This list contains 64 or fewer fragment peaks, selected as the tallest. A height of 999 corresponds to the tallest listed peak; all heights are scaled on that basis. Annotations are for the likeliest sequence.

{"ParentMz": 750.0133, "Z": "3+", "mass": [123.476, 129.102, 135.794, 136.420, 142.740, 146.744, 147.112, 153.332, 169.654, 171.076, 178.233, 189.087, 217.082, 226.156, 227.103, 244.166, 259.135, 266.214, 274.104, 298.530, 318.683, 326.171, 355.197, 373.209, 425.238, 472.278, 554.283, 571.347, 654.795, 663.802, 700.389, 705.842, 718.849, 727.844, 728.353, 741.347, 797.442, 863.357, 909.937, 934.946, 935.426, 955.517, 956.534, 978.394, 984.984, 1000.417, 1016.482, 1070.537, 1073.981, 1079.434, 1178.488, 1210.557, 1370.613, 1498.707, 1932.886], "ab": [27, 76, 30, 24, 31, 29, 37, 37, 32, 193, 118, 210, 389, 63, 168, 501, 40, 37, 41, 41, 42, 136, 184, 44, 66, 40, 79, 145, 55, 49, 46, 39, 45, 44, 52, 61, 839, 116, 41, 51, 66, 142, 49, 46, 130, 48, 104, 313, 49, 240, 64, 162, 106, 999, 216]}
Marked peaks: 129.102 is y1-H2O | 147.112 is y1 | 189.087 is a2 | 217.082 is b2 | 226.156 is y2-H2O | 227.103 is int PE | 244.166 is y2 | 274.104 is int N[Deamidated]GT | 326.171 is int PEV | 355.197 is y3-H2O | 373.209 is y3 | 425.238 is int PEVV | 472.278 is y4 | 554.283 is int PEVVE | 571.347 is y5 | 700.389 is y6 | 797.442 is y7 | 955.517 is y9 | 1016.482 is y18++ | 1070.537 is y10 | 1079.434 is b9 | 1932.886 is y17
Rank 1: TDVDM[Oxidation]DRTEVN[Deamidated]GTPEVVEPK (near certain)
Modifications: oxidation on M5 and deamidation on N11; Formula: C92H150N24O39S; Calculated mass: 2247.0213 Da; Share of listed intensity explained: 58%; Bond coverage: 12 of 19; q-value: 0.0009; From protein: Uncharacterized protein LOC113505176 (LOC113505176, A0A7E5WTE2); Residues: 69-88; Neutral mass: 2247.018 Da

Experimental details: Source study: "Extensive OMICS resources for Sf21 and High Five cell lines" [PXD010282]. The study covers Spodoptera frugiperda and Trichoplusia ni. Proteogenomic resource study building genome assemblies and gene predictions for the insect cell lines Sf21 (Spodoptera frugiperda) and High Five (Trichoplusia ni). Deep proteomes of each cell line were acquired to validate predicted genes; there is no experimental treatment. Conditions of this sample: strain: High Five; material: cells; extract: tryptic peptides, high pH reversed-phase prefractionated; method: MaxQuant Andromeda peak list, HCD FTMS. Digested with trypsin. Fragment peaks have been charge-reduced to 1+ wherever their charge could be determined.